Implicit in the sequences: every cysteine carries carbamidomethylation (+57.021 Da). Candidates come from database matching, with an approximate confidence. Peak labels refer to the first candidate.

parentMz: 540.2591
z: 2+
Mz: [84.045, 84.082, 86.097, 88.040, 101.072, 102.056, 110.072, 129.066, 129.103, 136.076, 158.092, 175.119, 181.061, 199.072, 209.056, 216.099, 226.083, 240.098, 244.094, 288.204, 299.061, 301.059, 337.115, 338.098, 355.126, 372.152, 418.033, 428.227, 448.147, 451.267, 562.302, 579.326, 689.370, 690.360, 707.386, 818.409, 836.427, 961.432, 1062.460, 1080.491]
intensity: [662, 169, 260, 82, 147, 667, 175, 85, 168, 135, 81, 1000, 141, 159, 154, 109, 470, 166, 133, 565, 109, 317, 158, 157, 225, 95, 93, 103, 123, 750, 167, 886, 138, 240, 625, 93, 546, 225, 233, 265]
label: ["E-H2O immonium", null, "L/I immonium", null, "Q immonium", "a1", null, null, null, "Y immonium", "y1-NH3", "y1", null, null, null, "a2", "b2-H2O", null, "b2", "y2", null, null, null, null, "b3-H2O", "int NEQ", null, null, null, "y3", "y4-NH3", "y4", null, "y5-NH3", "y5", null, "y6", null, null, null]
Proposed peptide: ENEQQYIR (near certain)
Modified residues: none
Precursor mass error: -0.6 ppm
Explained intensity: 70%
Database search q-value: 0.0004
Neutral mass: 1078.504 Da

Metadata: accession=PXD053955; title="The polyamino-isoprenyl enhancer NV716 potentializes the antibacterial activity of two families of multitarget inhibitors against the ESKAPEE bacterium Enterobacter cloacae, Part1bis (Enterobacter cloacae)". The sample analysed here came from Enterobacter cloacae. Experimental condition: strain: ATCC 23355; material: cell lysate; extract: streptavidin enrichment of click-labelled proteins. The proteins underwent trypsin digestion. Acquired on Q Exactive Plus. These are deconvoluted peaks, so an ion of higher charge, the precursor included, can appear at its 1+ m/z.